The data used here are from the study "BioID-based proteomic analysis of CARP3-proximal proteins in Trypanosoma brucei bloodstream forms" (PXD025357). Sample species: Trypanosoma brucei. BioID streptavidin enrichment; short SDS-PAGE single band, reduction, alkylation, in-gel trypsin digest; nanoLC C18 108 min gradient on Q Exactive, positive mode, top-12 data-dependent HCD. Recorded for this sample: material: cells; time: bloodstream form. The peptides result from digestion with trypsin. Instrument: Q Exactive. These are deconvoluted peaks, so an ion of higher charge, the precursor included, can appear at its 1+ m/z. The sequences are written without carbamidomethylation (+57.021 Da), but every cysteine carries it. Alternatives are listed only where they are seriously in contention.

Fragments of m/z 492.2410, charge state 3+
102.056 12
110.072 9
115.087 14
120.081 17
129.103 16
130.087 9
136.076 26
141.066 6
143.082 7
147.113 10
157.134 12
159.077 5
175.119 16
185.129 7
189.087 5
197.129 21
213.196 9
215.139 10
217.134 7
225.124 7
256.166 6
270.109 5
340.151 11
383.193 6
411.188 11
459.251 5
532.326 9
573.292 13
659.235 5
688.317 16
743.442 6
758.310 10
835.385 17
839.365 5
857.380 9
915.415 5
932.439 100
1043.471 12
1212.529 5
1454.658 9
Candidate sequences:
#1 AAIASEPFDNFHR (confident, 99%)
Monoisotopic mass: 1473.7001 Da
Explained intensity: 57%
Residues the ladder does not order: A4-E6, F11-H12
Fragment assignments: y1 = 175.119, y3 = 459.251, y4 = 573.292, y5 = 688.317, y6 = 835.385, y7 = 932.439, b2 = 143.082, b3 = 256.166, y7-NH3 = 915.415, y8-H2O = 1043.471, a2 = 115.087, int(AS-H2O) = 141.066, int(AI-CO) = 157.134, int(AS) = 159.077, int(AI) = 185.129, imm E = 102.056, imm H = 110.072, imm F = 120.081